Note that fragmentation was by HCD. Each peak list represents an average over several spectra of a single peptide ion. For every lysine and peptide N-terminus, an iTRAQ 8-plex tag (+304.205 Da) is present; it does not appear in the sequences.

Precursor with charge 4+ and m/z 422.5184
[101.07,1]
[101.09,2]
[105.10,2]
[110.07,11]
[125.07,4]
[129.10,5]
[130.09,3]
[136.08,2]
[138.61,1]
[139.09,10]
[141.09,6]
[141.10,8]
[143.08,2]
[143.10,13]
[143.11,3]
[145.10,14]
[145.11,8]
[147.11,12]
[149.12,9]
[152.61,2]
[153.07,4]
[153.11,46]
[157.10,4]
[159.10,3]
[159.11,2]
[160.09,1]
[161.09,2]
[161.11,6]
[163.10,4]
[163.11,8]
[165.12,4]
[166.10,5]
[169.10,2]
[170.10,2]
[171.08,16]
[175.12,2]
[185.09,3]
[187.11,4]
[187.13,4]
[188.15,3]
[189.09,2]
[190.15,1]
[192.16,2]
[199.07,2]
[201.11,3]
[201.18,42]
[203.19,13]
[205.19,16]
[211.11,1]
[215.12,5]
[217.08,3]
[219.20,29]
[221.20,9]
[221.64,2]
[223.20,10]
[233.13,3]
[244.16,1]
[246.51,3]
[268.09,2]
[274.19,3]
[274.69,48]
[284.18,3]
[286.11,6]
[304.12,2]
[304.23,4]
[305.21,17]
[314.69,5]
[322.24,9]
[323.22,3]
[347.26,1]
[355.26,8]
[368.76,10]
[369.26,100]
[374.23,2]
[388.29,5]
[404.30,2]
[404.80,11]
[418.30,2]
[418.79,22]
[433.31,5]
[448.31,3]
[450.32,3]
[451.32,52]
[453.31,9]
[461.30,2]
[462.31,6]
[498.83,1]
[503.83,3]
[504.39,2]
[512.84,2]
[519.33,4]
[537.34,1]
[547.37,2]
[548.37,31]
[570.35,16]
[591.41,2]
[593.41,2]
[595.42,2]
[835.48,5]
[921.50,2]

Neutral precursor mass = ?
Taking the proton mass 1.00728 off the m/z and then multiplying by 4 gives 1686.044 Da.

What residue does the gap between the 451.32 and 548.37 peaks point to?
Delta = 97.05; match: proline (P) (residue mass 97.05).

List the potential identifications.
1. KVSTDPK (0.99)

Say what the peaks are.
* 274.69 = y2++
* 286.11 = STD-H2O internal
* 304.12 = STD internal
* 305.21 = whole tag
* 369.26 = b1++
* 418.79 = b2++
* 433.31 = y1-H2O
* 451.32 = y1
* 453.31 = b3-H2O++
* 462.31 = b3++
* 503.83 = b4-H2O++
* 512.84 = b4++
* 548.37 = y2
* 570.35 = b5++

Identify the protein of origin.
PTS system mannose-specific EIIAB component (manX, P69797), residues 305 to 311.

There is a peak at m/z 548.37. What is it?
mz=548.37; ion=y2; description=the last 2 residues (PK), charge 1+